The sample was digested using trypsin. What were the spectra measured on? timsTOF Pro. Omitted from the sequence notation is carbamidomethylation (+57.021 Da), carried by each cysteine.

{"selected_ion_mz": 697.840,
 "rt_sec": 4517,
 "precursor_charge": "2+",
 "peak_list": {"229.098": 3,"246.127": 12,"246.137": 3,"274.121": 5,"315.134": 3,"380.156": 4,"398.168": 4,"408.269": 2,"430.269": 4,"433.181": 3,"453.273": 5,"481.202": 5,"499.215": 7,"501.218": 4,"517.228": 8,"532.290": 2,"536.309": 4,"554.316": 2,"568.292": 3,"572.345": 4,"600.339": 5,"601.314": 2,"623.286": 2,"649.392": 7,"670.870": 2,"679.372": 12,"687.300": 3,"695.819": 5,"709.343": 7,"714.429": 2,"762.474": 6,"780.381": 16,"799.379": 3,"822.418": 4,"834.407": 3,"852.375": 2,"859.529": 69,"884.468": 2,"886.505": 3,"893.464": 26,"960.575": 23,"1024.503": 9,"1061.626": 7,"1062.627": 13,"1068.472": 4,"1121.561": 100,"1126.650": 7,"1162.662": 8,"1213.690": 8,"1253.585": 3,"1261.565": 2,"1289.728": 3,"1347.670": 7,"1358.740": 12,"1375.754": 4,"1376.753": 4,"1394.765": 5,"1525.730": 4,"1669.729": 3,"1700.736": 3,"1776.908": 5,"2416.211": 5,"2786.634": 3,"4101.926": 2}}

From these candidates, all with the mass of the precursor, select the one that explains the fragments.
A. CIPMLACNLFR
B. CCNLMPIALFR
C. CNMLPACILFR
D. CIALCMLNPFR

CIPMLACNLFR, option A. Series b and y, matched ions: 6 for A, 1 for B, 1 for C and 2 for D.

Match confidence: 99%
Fragment matches: y9+ at 1121.561, y7+ at 893.464, y6+ at 780.381, a2+ at 246.127, y8+ at 1024.503, y5+ at 709.343, b2+ at 274.121, y4-NH3+ at 532.290